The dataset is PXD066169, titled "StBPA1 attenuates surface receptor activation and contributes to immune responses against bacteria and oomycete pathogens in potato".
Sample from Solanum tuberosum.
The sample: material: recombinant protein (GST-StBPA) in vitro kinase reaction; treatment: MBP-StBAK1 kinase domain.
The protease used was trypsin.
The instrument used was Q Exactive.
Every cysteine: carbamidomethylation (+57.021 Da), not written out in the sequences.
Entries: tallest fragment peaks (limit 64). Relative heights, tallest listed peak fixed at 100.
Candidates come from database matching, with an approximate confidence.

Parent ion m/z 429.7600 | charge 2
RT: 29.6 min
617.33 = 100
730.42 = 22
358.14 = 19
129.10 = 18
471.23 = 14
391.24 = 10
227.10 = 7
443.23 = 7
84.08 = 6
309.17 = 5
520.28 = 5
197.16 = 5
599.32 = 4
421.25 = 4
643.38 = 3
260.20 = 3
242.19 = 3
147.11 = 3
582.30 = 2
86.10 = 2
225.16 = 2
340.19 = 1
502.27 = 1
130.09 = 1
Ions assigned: 84.08: K-NH3 immonium | 86.10: L/I immonium | 129.10: y1-H2O | 130.09: y1-NH3 | 147.11: y1 | 225.16: b2-NH3 | 227.10: int. PE | 242.19: b2 | 260.20: y2 | 309.17: y5++ | 340.19: int. LPE | 358.14: int. PEM | 391.24: y3 | 421.25: prec-NH3++ | 471.23: int. LPEM | 502.27: y4-H2O | 520.28: y4 | 582.30: b5-NH3 | 599.32: b5 | 617.33: y5 | 730.42: y6
Peptide call: KLPEMLK
Reliability: near certain
PTMs: none | Chemical formula: C39H71N9O10S | Explained intensity: 94% | Backbone bonds with an ion: 6 of 6 | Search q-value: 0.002